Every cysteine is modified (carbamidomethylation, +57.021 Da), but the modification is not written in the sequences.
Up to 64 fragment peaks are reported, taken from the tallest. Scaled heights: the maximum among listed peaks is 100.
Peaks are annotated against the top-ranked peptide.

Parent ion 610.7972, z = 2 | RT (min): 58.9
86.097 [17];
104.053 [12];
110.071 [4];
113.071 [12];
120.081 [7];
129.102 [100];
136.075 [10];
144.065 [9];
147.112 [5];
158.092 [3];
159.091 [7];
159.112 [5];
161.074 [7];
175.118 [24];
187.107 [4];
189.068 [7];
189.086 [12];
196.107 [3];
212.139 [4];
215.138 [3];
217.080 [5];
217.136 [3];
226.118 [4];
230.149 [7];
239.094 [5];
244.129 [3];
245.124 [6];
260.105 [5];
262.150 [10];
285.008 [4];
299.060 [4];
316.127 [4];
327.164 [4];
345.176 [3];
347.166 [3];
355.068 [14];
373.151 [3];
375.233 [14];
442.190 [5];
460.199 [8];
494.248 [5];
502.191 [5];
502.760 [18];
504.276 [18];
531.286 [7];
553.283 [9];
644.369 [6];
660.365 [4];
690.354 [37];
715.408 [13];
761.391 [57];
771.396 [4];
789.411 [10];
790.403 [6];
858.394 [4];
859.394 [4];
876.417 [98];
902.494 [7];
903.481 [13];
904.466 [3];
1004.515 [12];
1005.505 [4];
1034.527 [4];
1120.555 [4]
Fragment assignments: [(175.118, "y1 +R"), (262.150, "y2 +S"), (375.233, "y3 +I"), (504.276, "y4 +E"), (690.354, "y5 +W"), (761.391, "y6 +A"), (876.417, "y7 +D"), (1004.515, "y8 +K"), (502.760, "y8²⁺"), (553.283, "y9²⁺ +T"), (217.080, "b2 +DT"), (345.176, "b3 +K"), (460.199, "b4 +D"), (158.092, "y1-NH3"), (245.124, "y2-NH3"), (859.394, "y7-NH3"), (494.248, "y8-NH3²⁺"), (327.164, "b3-H2O"), (442.190, "b4-H2O"), (189.086, "a2"), (212.139, "int. TK-H2O"), (230.149, "int. TK"), (244.129, "int. KD"), (316.127, "int. WE"), (373.151, "int. DAW"), (502.191, "int. DAWE"), (86.097, "imm. L/I"), (159.091, "imm. W")]
Peptide matches:
1. DTKDAWEISR [0.99]
Modifications: none; Elemental formula: C52H81N15O19; Explained intensity: 56%; Backbone bonds with an ion: 9 of 9; From protein: Tyrosine-protein kinase (MEDL_6393, A0A8S3Q462); Position in protein: 246-255; Neutral mass: 1219.580 Da; Stretches of unproven order: none

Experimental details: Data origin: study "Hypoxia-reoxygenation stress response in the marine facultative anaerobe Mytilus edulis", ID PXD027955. organism=Mytilus edulis. Recorded for this sample: material: digestive gland mitochondria; extract: phosphoprotein enrichment; treatment: hypoxia-reoxygenation (10 min anoxia, 15 min reoxygenation). Cleavage enzyme: trypsin. What were the spectra measured on? Q Exactive.